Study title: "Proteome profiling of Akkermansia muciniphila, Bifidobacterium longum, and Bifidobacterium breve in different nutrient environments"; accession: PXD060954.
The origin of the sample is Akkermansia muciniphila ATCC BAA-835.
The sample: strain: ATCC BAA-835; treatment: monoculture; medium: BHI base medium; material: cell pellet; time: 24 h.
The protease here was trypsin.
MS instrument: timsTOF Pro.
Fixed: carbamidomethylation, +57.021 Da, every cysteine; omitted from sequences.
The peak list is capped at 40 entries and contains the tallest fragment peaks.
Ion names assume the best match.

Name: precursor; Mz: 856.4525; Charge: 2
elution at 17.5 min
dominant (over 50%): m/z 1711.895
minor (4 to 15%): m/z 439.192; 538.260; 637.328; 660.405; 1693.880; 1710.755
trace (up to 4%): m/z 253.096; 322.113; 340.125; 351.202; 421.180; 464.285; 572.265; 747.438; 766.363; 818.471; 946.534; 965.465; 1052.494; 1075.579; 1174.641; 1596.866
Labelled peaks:
351.202  y3 +FGK
464.285  y4 +L
660.405  y6 +PV
747.438  y7 +S
818.471  y8 +A
946.534  y9 +Q
1075.579  y10 +E
1174.641  y11 +V
1596.866  y15
253.096  b2 +DH
340.125  b3 +S
439.192  b4 +V
538.260  b5 +V
637.328  b6 +V
766.363  b7 +E
965.465  b9 +QA
1052.494  b10 +S
322.113  b3-H2O
421.180  b4-H2O
1711.895  precursor
Rank 1: DHSVVVEQASPVLFGK [99%]
PTMs: none
Elemental formula: C77H122N20O24
Mass error: -2.1 ppm
Matched intensity: 87%
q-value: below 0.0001
Organism: Akkermansia muciniphila
Neutral mass: 1710.890 Da
Residues the ladder does not order: P11-V12, F14-K16